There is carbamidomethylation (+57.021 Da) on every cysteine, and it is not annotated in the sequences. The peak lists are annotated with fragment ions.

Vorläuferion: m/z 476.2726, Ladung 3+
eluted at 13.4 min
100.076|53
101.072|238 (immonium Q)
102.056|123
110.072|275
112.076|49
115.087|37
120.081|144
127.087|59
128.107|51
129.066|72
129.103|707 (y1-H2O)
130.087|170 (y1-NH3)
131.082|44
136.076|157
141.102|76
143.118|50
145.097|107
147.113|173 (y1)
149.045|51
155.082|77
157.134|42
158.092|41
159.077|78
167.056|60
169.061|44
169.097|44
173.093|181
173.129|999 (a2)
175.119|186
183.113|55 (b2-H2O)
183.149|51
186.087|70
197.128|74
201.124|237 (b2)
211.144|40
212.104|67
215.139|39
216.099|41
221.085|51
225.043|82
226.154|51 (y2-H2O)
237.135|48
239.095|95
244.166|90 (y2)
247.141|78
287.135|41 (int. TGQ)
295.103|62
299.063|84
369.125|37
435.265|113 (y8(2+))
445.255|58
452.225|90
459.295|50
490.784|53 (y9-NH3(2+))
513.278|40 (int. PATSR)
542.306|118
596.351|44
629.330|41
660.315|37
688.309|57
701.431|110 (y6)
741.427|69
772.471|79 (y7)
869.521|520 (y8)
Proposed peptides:
1. SLATGQPATSRLPK (prob. 90%)
Calculated mass: 1425.7940 Da | Precursor mass error: +1.4 ppm | Protein's organism: Homo sapiens | Observed mass: 1425.796 Da

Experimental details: Species: Homo sapiens. Sample conditions: material: peripheral blood mononuclear cells; treatment: untreated control; extract: nuclear proteins; method: Q Exactive LC-MS/MS. Enzyme: trypsin. The data were collected using HCD fragmentation.